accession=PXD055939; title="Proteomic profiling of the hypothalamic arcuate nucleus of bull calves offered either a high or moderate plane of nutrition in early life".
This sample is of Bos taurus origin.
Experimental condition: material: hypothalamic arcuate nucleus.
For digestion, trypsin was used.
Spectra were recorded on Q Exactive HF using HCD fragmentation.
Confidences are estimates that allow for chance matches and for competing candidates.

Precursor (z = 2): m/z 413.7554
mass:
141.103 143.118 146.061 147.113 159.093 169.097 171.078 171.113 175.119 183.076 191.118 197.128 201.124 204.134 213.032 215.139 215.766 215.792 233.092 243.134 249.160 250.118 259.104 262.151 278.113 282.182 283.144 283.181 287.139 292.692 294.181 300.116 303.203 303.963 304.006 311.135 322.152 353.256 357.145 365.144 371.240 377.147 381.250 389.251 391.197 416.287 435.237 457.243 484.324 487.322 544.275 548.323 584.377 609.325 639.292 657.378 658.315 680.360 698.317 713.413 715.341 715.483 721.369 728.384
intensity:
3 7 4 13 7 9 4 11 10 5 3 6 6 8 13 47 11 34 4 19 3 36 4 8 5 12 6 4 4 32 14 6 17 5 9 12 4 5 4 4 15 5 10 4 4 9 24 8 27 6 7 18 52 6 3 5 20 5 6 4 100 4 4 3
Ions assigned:
m/z 147.113: y1
m/z 204.134: y2
m/z 303.203: y3
m/z 416.287: y4
m/z 487.322: y5
m/z 584.377: y6
m/z 292.692: y6(2+)
m/z 713.413: y7
m/z 243.134: b2
m/z 215.139: a2
m/z 282.182: internal PAI
m/z 381.250: internal PAIV
Hits:
#1 IEPAIVGK - 0.99
Elemental formula: C38H67N9O11
Monoisotopic mass: 825.4960 Da
From protein: G protein regulated inducer of neurite outgrowth 1 (GPRIN1, F1N748)
Position in protein: 185-192
Precursor neutral mass: 825.496 Da
Probable second peptide in the scan: IGNSYFK [z=2] - b2 171.113, y2 294.181, y3 457.243, y4 544.275, y5 658.315, y6 715.341